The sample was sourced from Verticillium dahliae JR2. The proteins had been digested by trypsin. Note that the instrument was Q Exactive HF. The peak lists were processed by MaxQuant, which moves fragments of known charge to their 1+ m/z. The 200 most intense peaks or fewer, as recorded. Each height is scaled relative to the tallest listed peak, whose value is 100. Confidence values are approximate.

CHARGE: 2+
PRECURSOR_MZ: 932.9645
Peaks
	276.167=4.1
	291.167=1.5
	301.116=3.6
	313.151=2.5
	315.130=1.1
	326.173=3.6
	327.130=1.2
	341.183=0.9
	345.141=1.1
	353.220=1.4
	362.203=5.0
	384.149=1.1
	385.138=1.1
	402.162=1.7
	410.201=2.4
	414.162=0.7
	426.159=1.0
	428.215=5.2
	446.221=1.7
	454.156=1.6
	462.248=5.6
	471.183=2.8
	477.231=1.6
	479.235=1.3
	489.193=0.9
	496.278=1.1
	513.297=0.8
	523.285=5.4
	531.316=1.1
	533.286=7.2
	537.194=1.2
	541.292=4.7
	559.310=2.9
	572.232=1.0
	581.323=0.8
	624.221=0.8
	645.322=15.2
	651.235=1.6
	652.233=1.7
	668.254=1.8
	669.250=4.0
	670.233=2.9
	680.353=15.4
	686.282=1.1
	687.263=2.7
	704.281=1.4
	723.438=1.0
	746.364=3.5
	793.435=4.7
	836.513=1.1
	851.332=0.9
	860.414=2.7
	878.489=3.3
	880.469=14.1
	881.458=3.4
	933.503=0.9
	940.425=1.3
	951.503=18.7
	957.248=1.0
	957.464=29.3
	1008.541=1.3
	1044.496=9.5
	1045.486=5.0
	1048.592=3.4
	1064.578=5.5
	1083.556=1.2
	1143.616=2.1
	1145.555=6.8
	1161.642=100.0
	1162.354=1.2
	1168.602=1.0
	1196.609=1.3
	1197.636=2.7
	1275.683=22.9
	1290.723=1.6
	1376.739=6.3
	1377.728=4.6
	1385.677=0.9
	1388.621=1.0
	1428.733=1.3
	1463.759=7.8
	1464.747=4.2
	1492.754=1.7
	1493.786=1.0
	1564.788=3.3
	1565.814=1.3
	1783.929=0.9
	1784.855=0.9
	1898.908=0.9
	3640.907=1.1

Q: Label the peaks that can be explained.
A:
ion	m/z
y10	1161.64
y11	1275.68
y8	951.50
y5	680.35
y7	880.47
y13	1463.76
y4	533.29
y12	1376.74
y3	462.25
y9	1064.58
y6	793.44
y2	276.17
b3	301.12
y14	1564.79
b5-H2O	471.18
b7-NH3	687.26
TNP internal	313.15
y10-H2O	1143.62
b4	402.16
b7	704.28
NET-H2O internal	327.13
b4-H2O	384.15
b7-H2O	686.28
b4-NH3	385.14
NET internal	345.14
b6-H2O	572.23
b14-H2O	1385.68
b5	489.19
y10++	581.32

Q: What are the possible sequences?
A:
* GNETSTNPIASIFAWTR	secure

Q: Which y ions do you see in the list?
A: y2, y3, y4, y5, y6, y7, y8, y9, y10, y11, y12, y13 and y14.